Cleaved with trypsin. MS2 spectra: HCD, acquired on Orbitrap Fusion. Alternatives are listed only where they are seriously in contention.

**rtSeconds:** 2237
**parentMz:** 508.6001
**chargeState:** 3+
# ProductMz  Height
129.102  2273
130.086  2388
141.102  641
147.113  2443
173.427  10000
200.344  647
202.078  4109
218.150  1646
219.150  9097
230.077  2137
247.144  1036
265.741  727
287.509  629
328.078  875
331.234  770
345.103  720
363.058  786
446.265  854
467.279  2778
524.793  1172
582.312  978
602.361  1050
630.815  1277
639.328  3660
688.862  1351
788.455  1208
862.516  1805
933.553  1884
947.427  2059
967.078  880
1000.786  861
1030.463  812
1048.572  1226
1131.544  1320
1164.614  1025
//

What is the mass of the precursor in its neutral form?
1522.778 Da, i.e. (m/z − 1.00728) × 3.

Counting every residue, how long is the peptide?
It contains 13 residues.

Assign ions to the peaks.
y1 147.11, y2 218.15, y3 331.23, y4 446.27, y5 602.36, y7 862.52, y8 933.55, y8++ 467.28, y9 1048.57, y9++ 524.79, y10++ 582.31, y11++ 639.33, y12++ 688.86, b2 247.14, y1-H2O 129.10, y1-NH3 130.09, y11-NH3++ 630.82, a2 219.15, int ND 230.08, int NDD 345.10

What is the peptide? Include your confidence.
FVNDDAFIRDIAK (99%)

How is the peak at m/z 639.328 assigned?
The peak at m/z 639.328 belongs to y11++, i.e. the last 11 residues (NDDAFIRDIAK), charge 2+.

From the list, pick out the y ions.
y1, y2, y3, y4, y5, y7, y8, y9, y10, y11 and y12.